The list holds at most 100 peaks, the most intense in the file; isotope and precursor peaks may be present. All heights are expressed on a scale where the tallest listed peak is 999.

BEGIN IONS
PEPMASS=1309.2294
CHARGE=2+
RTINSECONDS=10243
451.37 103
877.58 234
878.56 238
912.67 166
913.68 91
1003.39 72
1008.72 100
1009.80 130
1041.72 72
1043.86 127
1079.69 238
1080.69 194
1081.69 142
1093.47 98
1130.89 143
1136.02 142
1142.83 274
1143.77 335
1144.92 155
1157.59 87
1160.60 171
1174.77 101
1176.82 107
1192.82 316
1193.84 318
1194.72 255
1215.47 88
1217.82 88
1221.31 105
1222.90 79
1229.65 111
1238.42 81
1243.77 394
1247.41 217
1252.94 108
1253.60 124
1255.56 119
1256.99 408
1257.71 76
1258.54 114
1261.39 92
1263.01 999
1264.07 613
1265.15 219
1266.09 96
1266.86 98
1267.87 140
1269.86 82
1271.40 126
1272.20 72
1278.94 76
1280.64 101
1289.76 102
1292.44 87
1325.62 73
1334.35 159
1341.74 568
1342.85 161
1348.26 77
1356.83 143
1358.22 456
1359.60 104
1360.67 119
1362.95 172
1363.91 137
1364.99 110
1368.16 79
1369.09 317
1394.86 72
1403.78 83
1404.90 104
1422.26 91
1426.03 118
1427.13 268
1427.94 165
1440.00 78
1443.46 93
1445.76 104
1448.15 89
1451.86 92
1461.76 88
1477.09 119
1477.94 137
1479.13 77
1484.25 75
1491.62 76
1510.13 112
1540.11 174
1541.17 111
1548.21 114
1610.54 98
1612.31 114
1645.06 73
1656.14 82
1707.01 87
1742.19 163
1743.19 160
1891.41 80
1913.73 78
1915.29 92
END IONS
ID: [TMTpro]-EGTIGDMAILGITESFQVK[TMTpro] 0.90
Chemical formula: C104[13C]14H195N23[15N]4O36S; Calculated monoisotopic mass: 2616.4330 Da; Precursor error: +4.3 ppm; Explained intensity: 15%; Cleavages seen: 9 of 18; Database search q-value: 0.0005; Protein: T-complex protein 1 subunit beta (CCT2, P78371); Protein's organism: Homo sapiens
Labelled peaks: 451.37 is y1+; 912.67 is y5+; 1041.72 is y6+; 1142.83 is y7+; 1426.03 is y10+; 877.58 is b6+; 1008.72 is b7+; 1079.69 is b8+; 1192.82 is b9+; 1362.95 is b11+; 1174.77 is b9-H2O+; 913.68 is y5+ 13C; 1080.69 is b8+ 13C; 1363.91 is b11+ 13C

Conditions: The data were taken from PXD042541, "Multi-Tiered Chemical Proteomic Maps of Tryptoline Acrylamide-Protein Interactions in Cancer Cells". Organism: Homo sapiens. Conditions of this sample: strain: Ramos; material: cells. The sample was digested using trypsin. Peptide fragmentation: CID. MS2 resolution: low (0.5 m/z tolerance).